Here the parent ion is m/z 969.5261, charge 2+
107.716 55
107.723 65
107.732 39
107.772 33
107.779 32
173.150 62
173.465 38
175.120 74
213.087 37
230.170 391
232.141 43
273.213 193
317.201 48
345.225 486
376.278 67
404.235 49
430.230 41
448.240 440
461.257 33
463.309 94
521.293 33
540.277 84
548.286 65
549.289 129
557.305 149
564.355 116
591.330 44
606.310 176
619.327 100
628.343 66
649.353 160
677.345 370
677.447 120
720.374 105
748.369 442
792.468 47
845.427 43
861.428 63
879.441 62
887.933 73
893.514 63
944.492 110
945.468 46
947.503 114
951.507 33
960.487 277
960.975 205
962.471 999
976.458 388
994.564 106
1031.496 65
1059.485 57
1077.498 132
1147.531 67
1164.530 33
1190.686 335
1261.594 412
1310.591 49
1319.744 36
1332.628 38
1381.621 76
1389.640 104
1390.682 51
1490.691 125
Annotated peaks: 376.28 (y1 +K[+229.1629]), 463.31 (y2 +S), 564.36 (y3 +T), 677.45 (y4 +I), 792.47 (y5 +D), 893.51 (y6 +T), 994.56 (y7 +T), 1190.69 (y9 +PV), 1319.74 (y10 +E), 317.20 (b1 +[+229.1629]-S), 404.24 (b2 +S), 461.26 (b3 +G), 548.29 (b4 +S), 619.33 (b5 +A), 748.37 (b6 +E), 845.43 (b7 +P), 944.49 (b8 +V), 591.33 (a5), 720.37 (a6), 230.17 (cleaved tag)
Best match: [+229.1629]-SSGSAEPVTTDITSK[+229.1629]
Certainty: 99%
Precursor error: +0.9 ppm; Explained intensity: 28%; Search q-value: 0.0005; Taxon: Chlamydomonas reinhardtii; Precursor neutral mass: 1937.038 Da

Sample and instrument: The sample was prepared from Chlamydomonas reinhardtii. The sample: material: extracellular vesicles from culture medium. Protease for the digest: trypsin. Spectra were acquired by HCD fragmentation; the instrument was Orbitrap Fusion.